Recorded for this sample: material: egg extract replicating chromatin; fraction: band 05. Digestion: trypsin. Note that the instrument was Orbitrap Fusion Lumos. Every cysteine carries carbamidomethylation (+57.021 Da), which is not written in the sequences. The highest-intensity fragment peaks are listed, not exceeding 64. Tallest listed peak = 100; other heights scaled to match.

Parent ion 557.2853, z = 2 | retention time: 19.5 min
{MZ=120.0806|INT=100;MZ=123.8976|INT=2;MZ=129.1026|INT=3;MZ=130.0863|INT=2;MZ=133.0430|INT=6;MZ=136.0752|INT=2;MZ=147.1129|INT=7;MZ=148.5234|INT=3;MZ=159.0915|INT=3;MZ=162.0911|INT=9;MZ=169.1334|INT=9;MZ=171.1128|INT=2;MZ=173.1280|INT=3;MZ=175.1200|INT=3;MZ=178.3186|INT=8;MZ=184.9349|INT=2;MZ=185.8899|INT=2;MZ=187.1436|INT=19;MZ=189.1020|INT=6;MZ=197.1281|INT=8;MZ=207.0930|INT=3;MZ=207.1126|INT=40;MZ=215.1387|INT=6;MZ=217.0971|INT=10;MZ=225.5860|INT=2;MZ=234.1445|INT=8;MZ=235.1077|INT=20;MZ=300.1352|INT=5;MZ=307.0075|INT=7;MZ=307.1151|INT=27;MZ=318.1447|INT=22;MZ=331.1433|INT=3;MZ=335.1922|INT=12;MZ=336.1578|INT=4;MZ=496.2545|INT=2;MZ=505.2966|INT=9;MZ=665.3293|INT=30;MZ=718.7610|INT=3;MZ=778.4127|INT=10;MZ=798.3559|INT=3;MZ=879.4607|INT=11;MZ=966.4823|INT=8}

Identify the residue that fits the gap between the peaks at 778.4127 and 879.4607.
The interval measures 101.0480 and matches threonine (T), residue mass 101.0477.

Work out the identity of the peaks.
- y1 +K, 147.1129
- y2 +S, 234.1445
- y3 +T, 335.1922
- y5 +GL, 505.2966
- y6 +C, 665.3293
- y7 +I, 778.4127
- y8 +T, 879.4607
- b2 +FS, 235.1077
- b3 +T, 336.1578
- y1-H2O, 129.1026
- y1-NH3, 130.0863
- b2-H2O, 217.0971
- b3-H2O, 318.1447
- a2, 207.1126
- internal GL, 171.1128
- internal TI-CO, 187.1436
- internal TI-H2O, 197.1281
- internal TI, 215.1387
- internal ICG, 331.1433
- immonium F, 120.0806
- immonium C(cam), 133.0430

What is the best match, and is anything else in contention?
FSTICGLTSK (prob. 99%)

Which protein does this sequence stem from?
Bifunctional 3'-5' exonuclease/ATP-dependent helicase WRN (wrn, O93530), residues 980 to 989 (other genes whose proteins hold it: 2).

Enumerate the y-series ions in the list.
y1, y2, y3, y5, y6, y7 and y8.

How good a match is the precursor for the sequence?
We calculate m/z 557.2841, so the error is +2.2 ppm.